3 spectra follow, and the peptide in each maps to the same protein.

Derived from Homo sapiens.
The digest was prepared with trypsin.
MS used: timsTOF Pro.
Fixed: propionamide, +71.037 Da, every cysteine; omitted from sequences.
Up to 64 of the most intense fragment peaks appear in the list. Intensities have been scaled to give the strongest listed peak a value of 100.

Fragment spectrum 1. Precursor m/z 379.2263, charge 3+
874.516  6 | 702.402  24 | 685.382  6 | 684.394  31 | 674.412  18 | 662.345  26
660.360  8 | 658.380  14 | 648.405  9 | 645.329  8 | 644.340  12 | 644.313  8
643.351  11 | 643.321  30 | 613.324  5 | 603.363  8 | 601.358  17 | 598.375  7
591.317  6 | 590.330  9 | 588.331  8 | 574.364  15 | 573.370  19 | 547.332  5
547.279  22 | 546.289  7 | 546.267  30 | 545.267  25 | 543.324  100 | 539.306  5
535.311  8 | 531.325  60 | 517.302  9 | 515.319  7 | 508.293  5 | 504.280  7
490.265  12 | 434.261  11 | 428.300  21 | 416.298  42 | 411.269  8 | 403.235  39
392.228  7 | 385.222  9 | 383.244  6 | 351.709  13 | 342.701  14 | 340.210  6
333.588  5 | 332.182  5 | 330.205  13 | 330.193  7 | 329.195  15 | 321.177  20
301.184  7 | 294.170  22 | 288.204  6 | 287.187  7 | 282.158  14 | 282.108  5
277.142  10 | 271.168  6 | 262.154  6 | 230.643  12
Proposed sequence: HRPPITISSK
ID confidence: 99%
Fragment assignments: 321.18 is y3+, 434.26 is y4+, 535.31 is y5+, 648.41 is y6+, 294.17 is b2+, 601.36 is b5+, 301.18 is b5++, 702.40 is b6+, 351.71 is b6++, 517.30 is y5-H2O+, 277.14 is b2-NH3+, 684.39 is b6-H2O+, 685.38 is b6-NH3+, 342.70 is b6-H2O++, 674.41 is a6+

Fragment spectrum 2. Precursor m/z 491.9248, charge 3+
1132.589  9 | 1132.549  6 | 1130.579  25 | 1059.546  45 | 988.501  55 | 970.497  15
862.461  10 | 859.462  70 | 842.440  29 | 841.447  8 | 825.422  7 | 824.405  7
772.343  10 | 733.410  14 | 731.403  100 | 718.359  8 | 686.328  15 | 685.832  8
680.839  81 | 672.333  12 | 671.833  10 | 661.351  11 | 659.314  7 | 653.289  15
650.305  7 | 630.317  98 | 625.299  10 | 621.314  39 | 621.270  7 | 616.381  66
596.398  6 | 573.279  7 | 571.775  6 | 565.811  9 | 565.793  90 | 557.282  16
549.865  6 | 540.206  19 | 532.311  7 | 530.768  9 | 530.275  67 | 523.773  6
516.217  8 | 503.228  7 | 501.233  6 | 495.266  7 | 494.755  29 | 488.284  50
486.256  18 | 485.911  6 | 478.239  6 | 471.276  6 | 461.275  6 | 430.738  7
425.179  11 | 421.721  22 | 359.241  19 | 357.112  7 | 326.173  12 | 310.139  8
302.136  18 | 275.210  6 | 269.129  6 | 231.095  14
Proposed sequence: LTEAAEQN(deam)KEAIR
ID confidence: 99%
Fragment assignments: 359.24 is y3+, 488.28 is y4+, 616.38 is y5+, 731.40 is y6+, 859.46 is y7+, 988.50 is y8+, 494.76 is y8++, 1059.55 is y9+, 530.28 is y9++, 1130.58 is y10+, 565.79 is y10++, 630.32 is y11++, 680.84 is y12++, 486.26 is b5+, 841.45 is y7-H2O+, 842.44 is y7-NH3+, 421.72 is y7-NH3++, 970.50 is y8-H2O+, 557.28 is y10-NH3++, 621.31 is y11-H2O++, 671.83 is y12-H2O++, 672.33 is y12-NH3++, 326.17 is b3-H2O+, 302.14 is internal TEA, 501.23 is internal EQN(deam)K

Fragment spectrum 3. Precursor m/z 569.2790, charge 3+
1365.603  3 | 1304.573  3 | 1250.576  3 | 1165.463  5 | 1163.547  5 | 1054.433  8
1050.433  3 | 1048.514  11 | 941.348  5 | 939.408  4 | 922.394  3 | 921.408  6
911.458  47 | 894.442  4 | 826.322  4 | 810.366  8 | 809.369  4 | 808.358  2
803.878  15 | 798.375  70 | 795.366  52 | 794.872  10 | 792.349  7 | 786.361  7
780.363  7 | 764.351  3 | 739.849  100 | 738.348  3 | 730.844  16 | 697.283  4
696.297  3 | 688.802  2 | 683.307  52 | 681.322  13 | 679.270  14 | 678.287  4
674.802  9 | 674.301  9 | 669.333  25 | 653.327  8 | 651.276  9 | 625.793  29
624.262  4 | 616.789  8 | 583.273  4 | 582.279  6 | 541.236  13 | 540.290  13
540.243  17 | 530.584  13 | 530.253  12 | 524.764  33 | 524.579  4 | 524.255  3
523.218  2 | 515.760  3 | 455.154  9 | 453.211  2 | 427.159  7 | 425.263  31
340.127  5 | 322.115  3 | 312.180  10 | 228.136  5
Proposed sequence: VQLDSDHLEEDIHR
ID confidence: 99%
Fragment assignments: 312.18 is y2+, 425.26 is y3+, 540.29 is y4+, 669.33 is y5+, 798.38 is y6+, 911.46 is y7+, 1048.51 is y8+, 524.76 is y8++, 1163.55 is y9+, 582.28 is y9++, 1250.58 is y10+, 625.79 is y10++, 1365.60 is y11+, 683.31 is y11++, 739.85 is y12++, 803.88 is y13++, 228.14 is b2+, 795.37 is b7+, 780.36 is y6-H2O+, 894.44 is y7-NH3+, 515.76 is y8-H2O++, 616.79 is y10-H2O++, 674.30 is y11-H2O++, 730.84 is y12-H2O++, 794.87 is y13-H2O++, 322.12 is internal SDH-H2O, 340.13 is internal SDH, 453.21 is internal SDHL, 455.15 is internal DSDH, 674.80 is y11-H2O++ M+1

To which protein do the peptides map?
Neurofilament medium polypeptide (NEFM, P07197).

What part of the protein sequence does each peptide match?
VQLDSDHLEEDIHR (171-184), LTEAAEQNKEAIR (299-311), HRPPITISSK (426-435).

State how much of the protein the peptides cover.
That is 37 of 916 residues, so 4%.